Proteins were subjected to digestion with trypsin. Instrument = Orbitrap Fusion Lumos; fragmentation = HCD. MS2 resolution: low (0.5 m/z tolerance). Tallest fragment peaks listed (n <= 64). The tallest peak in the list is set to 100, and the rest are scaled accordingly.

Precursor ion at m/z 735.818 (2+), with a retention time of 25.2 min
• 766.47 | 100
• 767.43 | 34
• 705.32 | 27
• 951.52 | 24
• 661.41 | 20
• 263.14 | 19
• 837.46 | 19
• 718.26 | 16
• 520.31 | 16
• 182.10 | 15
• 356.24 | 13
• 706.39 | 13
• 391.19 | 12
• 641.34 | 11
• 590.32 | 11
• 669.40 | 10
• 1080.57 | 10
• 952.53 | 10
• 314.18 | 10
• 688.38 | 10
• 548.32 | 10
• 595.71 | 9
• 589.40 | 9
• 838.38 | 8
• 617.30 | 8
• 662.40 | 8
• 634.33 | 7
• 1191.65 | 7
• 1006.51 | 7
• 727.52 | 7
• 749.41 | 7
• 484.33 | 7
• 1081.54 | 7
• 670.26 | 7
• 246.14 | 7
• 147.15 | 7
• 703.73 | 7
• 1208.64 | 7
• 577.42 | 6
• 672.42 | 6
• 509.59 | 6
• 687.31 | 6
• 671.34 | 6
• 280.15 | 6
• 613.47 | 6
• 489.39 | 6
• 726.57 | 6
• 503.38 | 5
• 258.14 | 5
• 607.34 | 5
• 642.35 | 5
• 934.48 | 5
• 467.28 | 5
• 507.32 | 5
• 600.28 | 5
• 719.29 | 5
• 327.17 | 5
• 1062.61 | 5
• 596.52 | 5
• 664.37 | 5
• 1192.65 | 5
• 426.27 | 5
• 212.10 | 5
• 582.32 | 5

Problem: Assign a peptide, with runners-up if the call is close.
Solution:
* DM[Oxidation]QENAPGQQHLS (prob. 99%)

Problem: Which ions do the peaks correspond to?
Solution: 766.47 y7; 767.43 y7 isotope; 705.32 b6; 951.52 y9; 263.14 b2; 837.46 y8; 520.31 b4; 356.24 y3; 706.39 b6 isotope; 391.19 b3; 669.40 y6; 1080.57 y10; 952.53 y9 isotope; 688.38 b6-NH3; 838.38 y8 isotope; 617.30 b5-NH3; 634.33 b5; 1191.65 y11-NH3; 749.41 y7-NH3; 484.33 y4; 1081.54 y10 isotope; 246.14 b2-NH3; 1208.64 y11; 687.31 b6-H2O; 934.48 y9-NH3; 1062.61 y10-H2O; 1192.65 y11-NH3 isotope

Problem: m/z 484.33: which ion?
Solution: m/z 484.33 represents y4, namely the last 4 residues (QHLS), charge 1+.

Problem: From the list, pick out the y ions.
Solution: y3, y4, y6, y7, y8, y9, y10 and y11.

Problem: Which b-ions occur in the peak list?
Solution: b2, b3, b4, b5 and b6.

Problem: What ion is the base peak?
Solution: m/z 766.47 is labelled y7, which refers to the last 7 residues (PGQQHLS), charge 1+.